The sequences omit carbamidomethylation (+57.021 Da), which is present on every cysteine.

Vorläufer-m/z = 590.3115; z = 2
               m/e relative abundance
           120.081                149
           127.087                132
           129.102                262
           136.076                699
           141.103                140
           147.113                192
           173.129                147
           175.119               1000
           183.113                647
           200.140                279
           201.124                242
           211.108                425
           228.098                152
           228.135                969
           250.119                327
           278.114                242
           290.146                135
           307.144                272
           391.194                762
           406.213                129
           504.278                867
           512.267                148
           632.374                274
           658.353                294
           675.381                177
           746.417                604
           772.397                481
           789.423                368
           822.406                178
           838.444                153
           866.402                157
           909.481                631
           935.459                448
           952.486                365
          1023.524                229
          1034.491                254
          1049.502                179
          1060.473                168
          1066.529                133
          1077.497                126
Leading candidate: LNYNK(carb)LTDR
ID confidence: 0.85
Could also be: (carb)-LNYNKLTDR 0.15
PTMs: carbamylation on K5 | Elemental formula: C50H82N16O17 | Calculated monoisotopic mass: 1178.6044 Da | Mass error: +3.4 ppm | Intensity explained: 60% | Bond coverage: 8 of 8 | Source protein: Prolargin (PRELP, P51888)
Assignments (top candidate): 175.119 [y1], 228.135 [b2], 504.278 [y4], 391.194 [b3], 136.076 [Imm-Y], 772.397 [b6-NH3], 935.459 [y7-NH3], 211.108 [b2-NH3], 789.423 [b6], 952.486 [y7], 250.119 [internal NY-CO], 658.353 [y5-NH3], 200.140 [a2], 278.114 [internal NY], 1049.502 [y8-NH3], 675.381 [y5], 290.146 [y2], 1066.529 [y8]

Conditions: Material from Homo sapiens was analysed. Sample details: clinical group: histologically normal; time: adult; material: esophagus; extract: basic reversed-phase peptide fractionation; method: basic reversed-phase fractionation, LTQ Orbitrap Velos; fraction: 05. Protease used: trypsin. Precursors were fragmented using HCD.